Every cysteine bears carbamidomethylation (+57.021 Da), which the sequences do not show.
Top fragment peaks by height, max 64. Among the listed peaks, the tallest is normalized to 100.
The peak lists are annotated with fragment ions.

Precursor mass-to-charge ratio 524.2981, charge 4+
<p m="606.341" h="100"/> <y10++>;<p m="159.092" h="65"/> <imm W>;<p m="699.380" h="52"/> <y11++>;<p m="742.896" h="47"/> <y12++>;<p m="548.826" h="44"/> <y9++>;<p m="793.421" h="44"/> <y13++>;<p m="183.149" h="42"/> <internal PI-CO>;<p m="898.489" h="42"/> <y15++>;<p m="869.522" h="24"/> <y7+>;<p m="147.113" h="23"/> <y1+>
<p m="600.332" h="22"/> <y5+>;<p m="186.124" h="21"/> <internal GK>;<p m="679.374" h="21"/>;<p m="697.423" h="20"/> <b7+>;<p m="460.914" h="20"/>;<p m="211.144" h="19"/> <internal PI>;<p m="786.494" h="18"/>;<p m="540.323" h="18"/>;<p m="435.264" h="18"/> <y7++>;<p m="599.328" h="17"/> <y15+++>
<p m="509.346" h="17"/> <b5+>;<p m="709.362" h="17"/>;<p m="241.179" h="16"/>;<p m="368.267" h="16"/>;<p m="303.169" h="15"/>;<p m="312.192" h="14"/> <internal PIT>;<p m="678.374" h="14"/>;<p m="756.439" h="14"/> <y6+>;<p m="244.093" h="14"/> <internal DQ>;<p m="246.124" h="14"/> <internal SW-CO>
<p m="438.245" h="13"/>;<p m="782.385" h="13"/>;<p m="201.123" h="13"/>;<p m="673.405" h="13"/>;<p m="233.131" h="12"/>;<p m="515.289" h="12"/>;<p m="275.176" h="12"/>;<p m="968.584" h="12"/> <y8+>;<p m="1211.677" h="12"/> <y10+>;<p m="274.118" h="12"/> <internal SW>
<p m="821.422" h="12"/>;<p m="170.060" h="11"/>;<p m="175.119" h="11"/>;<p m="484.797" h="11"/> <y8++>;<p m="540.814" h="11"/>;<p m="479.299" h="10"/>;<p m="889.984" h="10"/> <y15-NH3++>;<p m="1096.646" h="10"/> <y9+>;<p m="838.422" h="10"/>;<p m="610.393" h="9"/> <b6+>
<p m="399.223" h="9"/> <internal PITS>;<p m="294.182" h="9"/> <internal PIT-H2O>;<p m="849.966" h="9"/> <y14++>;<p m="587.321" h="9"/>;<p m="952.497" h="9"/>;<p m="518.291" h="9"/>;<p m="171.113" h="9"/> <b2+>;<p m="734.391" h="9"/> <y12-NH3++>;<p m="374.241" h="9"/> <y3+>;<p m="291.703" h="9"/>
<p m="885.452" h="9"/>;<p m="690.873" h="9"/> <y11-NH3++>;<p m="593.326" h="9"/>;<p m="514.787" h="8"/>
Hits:
* LGKPITSWDQVLRPENLK (very high, 99%)
Mods: none
Theoretical neutral mass: 2093.1633 Da
Precursor mass error: -0.0 ppm
Share of listed intensity explained: 69%
Backbone bonds with an ion: 14 of 17
Residues whose order the peaks leave open: L1-G2, P14-E15, N16-L17

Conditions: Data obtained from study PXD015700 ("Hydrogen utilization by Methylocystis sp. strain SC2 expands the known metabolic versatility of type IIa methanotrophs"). The sample material stems from Methylocystis hydrogenophila. The sample: strain: SC2; material: cells. The proteins had been digested by trypsin. Instrument for these spectra: Q Exactive.